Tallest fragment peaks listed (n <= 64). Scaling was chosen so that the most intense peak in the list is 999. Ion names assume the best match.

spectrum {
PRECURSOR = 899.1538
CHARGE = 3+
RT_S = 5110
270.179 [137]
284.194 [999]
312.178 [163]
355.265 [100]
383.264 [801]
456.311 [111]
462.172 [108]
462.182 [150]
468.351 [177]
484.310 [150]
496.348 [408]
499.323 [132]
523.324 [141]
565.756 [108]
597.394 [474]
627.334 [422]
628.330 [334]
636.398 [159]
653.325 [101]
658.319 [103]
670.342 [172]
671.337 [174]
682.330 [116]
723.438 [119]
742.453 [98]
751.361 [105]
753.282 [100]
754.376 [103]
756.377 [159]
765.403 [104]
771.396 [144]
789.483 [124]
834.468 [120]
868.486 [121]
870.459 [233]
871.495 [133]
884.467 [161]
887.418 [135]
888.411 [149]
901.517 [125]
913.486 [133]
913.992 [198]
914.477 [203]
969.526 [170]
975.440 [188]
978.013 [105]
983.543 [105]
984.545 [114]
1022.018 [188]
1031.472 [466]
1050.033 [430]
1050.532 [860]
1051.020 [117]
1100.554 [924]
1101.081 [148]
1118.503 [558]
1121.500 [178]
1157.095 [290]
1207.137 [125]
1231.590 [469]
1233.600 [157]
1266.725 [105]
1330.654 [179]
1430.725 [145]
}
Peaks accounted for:
284.194,b3
312.178,y2
383.264,b4
468.351,a5
496.348,b5
597.394,b6
627.334,y5
723.438,b8-H2O
756.377,y6
887.418,y7
913.486,y17++
913.992,y17++ 13C
978.013,y18++
1031.472,y9
1050.033,y20++
1050.532,y20++ 13C
1100.554,y21++
1118.503,y10
1157.095,y22++
1231.590,y11
1266.725,b13
1330.654,y12
Ranked matches:
  GLIVLTGSESPIVVVLSGSMEPAFHR	near certain, 99%
Modifications: none | Formula: C121H199N31O36S | Monoisotopic mass: 2694.4415 Da | Protein: Signal peptidase complex catalytic subunit SEC11C (SEC11C, Q9BY50) | Residues whose order the peaks leave open: G1-I3, G7-S8, S10-V13, G18-S19, P22-F24, H25-R26

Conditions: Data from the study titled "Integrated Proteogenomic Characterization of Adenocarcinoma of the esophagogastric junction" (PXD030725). Organism(s): Homo sapiens. The sample: material: esophagogastric junction tissue. Proteolytic enzyme: trypsin. Instrument = autoflex.